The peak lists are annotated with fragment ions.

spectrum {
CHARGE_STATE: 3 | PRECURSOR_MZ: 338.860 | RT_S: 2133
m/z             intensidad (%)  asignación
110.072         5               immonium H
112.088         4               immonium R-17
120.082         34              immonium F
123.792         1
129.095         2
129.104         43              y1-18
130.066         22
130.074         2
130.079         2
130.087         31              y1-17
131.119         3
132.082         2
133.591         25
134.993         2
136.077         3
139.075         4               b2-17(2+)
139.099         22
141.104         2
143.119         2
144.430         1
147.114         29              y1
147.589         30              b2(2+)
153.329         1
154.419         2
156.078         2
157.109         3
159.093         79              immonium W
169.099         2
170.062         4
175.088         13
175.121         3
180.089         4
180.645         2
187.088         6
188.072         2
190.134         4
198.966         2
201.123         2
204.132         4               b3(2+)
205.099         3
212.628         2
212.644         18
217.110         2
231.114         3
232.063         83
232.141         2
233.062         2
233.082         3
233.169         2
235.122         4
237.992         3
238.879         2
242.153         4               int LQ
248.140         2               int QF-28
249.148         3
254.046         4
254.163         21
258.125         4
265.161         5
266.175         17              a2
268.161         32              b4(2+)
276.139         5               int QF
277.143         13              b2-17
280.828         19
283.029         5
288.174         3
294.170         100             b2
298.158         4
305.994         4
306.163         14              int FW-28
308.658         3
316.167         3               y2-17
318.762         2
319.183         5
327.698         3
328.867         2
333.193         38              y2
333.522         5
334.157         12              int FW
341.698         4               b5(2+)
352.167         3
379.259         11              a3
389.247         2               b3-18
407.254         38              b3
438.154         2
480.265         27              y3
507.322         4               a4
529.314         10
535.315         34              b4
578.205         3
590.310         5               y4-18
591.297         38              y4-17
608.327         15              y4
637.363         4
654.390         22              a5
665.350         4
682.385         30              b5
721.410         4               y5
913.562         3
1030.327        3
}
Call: RHLQFWK
ID confidence: 0.90
PTMs: none | Molecular formula: C49H71N15O9 | Share of listed intensity explained: 65% | Precursor neutral mass: 1013.558 Da | Stretches of unproven order: R1-H2

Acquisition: In terms of species, the sample is from Homo sapiens. Digestion of the proteins employed trypsin. The experiment used HCD for fragmentation.